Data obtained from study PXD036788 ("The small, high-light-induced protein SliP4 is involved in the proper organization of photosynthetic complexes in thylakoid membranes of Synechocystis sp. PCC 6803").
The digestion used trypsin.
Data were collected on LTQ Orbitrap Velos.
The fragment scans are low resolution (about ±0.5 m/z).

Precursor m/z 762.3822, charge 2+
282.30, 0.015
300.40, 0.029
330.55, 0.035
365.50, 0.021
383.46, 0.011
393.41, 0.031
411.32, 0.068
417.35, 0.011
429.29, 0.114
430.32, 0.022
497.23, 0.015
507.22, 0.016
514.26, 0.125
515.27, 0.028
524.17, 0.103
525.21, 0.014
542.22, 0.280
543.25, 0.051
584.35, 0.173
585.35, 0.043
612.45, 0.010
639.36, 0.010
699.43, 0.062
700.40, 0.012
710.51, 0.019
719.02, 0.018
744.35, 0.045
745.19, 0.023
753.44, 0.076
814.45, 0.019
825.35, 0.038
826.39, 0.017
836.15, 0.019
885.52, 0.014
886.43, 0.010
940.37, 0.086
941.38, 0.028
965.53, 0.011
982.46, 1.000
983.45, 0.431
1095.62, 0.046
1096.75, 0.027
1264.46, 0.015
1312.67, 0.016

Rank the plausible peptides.
PDSEIPADDPNLLK 0.99

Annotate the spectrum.
982.46: y9
983.45: y9 iso1
542.22: b5
584.35: y5
514.26: a5
429.29: b4
524.17: b5-H2O
940.37: b9
753.44: parent-H2O++
411.32: b4-H2O
699.43: y6
543.25: b5 iso1
1095.62: y10
585.35: y5 iso1
825.35: b8
941.38: b9 iso1
1096.75: y10 iso1
430.32: b4 iso1
826.39: b8 iso1
525.21: b5-H2O iso1
700.40: y6 iso1

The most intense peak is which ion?
At m/z 982.46: y9, corresponding to the last 9 residues (PADDPNLLK), charge 1+.

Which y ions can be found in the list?
y5, y6, y9 and y10.

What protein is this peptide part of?
Putative zinc metalloprotease slr1821 (slr1821, P73714), residues 74 to 87.